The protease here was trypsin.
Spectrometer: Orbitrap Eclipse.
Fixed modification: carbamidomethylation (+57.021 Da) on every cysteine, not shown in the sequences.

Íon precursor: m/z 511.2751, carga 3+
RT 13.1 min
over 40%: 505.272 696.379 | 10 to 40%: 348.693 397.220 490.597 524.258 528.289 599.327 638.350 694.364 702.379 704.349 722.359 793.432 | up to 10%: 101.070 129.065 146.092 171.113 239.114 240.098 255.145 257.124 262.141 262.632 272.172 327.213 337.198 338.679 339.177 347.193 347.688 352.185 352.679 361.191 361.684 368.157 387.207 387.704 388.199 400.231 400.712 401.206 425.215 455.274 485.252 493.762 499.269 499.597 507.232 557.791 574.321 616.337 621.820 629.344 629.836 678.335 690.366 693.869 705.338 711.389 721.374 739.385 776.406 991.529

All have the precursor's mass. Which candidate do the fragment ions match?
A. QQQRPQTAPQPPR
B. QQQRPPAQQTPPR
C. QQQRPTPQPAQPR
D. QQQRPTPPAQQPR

D
Matched b and y ions stand at 6 for A, 6 for B, 12 for C and 14 for D.

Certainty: 0.99
Assignments: 101.07 a1 | 239.11 b2-H2O | 240.10 b2-NH3 | 255.15 y2-NH3 | 257.12 b2 | 262.14 b4-H2O++ | 262.63 b4-NH3++ | 272.17 y2 | 348.69 y6++ | 361.19 b6-H2O++ | 361.68 b6-NH3++ | 368.16 b3-NH3 | 397.22 y7++ | 400.23 y3 | 425.22 int(PAQQ) | 493.76 b9-H2O++ | 505.27 p-H2O+++ | 524.26 b4-NH3 | 528.29 y4 | 557.79 b10-H2O++ | 574.32 y10++ | 599.33 y5 | 621.82 b11-H2O++ | 629.34 y11-H2O++ | 629.84 y11-NH3++ | 638.35 y11++ | 693.87 y12-NH3++ | 696.38 y6 | 702.38 y12++ | 711.39 a6 | 721.37 b6-H2O | 722.36 b6-NH3 | 739.39 b6 | 776.41 y7-NH3 | 793.43 y7 | 991.53 y9